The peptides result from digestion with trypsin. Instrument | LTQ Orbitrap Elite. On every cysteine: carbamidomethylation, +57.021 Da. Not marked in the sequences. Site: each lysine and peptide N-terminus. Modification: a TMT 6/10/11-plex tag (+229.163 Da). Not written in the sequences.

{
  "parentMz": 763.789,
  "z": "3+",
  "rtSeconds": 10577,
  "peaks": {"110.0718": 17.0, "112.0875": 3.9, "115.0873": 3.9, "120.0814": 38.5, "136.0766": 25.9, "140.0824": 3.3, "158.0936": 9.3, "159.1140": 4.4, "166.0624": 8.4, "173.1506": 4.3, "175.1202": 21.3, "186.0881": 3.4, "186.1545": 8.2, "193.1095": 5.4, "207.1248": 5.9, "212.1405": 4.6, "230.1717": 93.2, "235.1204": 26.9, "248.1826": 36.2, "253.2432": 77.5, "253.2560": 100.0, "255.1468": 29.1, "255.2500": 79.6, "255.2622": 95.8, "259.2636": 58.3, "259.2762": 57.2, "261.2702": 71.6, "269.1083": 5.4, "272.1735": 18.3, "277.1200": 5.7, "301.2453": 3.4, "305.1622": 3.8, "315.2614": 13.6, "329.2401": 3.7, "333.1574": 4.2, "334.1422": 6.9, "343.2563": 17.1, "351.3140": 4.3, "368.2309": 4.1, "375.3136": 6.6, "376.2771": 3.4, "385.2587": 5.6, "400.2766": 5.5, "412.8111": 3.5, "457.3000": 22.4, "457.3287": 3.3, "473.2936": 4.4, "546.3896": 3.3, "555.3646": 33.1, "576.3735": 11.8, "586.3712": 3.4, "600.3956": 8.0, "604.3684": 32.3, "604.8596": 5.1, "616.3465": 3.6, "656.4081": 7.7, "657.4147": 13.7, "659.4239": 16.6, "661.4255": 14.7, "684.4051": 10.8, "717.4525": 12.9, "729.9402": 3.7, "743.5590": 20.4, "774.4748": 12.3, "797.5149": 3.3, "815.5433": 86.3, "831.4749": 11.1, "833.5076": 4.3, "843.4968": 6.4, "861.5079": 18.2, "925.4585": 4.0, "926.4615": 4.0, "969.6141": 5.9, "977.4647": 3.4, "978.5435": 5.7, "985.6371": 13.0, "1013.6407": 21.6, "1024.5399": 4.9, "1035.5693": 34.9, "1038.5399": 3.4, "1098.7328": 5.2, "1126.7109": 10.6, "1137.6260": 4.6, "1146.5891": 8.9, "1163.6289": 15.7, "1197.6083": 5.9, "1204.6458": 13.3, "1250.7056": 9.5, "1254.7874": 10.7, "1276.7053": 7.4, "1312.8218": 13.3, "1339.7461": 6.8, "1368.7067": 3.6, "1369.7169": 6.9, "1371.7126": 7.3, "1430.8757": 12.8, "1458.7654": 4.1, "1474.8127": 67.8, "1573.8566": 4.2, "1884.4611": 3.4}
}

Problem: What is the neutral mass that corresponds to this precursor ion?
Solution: Multiplying (m/z − 1.00728) by 3 gives a neutral mass of 2288.345 Da.

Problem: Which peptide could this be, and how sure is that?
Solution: LKDPTLQGFFEGILPR
Assignment confidence: 99%

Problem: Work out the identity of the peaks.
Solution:
112.0875: R-NH3 immonium
120.0814: F immonium
158.0936: y1-NH3
175.1202: y1
230.1717: whole tag
255.1468: y2-NH3
272.1735: y2
315.2614: a1
333.1574: int. QGF
334.1422: int. FEG
343.2563: b1
368.2309: y3-NH3
385.2587: y3
555.3646: y5
656.4081: b8++
684.4051: y6
729.9402: b9++
815.5433: b3
831.4749: y7
978.5435: y8
1013.6407: b5
1035.5693: y9
1146.5891: y10-NH3
1163.6289: y10
1254.7874: b7
1276.7053: y11
1474.8127: y13